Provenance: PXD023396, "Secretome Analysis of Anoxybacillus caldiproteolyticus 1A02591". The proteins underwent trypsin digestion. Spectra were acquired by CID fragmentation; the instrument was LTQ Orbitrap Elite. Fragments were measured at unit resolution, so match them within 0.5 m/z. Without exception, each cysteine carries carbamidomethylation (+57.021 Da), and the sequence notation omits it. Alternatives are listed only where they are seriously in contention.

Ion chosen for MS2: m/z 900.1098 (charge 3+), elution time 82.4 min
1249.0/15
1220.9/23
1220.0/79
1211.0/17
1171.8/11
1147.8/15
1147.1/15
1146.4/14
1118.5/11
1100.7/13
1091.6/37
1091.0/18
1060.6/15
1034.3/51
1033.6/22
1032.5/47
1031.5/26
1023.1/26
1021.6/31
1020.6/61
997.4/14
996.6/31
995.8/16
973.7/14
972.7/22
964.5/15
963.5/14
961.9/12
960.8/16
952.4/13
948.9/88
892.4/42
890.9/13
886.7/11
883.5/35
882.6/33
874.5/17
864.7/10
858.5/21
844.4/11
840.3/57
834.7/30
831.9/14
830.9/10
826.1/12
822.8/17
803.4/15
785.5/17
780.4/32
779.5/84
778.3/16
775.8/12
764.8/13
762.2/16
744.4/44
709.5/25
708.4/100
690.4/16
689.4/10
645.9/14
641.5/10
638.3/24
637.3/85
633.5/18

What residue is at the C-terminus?
K, that is, lysine.

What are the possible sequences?
FIEQDGIDLNKYNQGALAAGNFDGK 99%

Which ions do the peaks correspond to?
708.4 -> y7+ | 948.9 -> y18++ | 637.3 -> y6+ | 779.5 -> y8+ | 1220.0 -> y23++ | 1020.6 -> y11+ | 840.3 -> b14++ | 892.4 -> y9+ | 780.4 -> y8+ 13C | 1021.6 -> y11+ 13C | 834.7 -> y16++ | 1031.5 -> b9+ or b19++ | 709.5 -> y7+ 13C | 638.3 -> y6+ 13C | 1091.0 -> y21++ | 874.5 -> y9-H2O+ | 690.4 -> b6+ | 960.8 -> b17++ | 803.4 -> b7+ | 963.5 -> y10+ | 775.8 -> b13++

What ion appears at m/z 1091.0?
You are looking at y21++ at m/z 1091.0, which corresponds to the last 21 residues (DGIDLNKYNQGALAAGNFDGK), charge 2+.